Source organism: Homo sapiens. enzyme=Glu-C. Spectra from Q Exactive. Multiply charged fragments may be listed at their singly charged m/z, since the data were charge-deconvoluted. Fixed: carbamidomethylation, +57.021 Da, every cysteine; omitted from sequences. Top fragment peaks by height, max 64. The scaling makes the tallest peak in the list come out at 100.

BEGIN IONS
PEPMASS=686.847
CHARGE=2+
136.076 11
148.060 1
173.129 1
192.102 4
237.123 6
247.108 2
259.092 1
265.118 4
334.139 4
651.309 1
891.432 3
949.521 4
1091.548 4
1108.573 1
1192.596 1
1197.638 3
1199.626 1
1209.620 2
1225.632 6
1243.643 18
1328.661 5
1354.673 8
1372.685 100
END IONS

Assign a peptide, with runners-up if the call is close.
{"YTSITRARFEE": "99%"}

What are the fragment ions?
mz,ion
1372.685,parent
136.076,Imm-Y
1225.632,b10
237.123,a2
949.521,b8
334.139,b3-H2O
1091.548,y9-NH3
265.118,b2
1197.638,a10
891.432,y7-NH3
1209.620,y10
247.108,b2-H2O
651.309,y5
1108.573,y9
259.092,y2-H2O
1192.596,y10-NH3
148.060,y1

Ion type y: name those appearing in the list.
y1, y5, y9 and y10.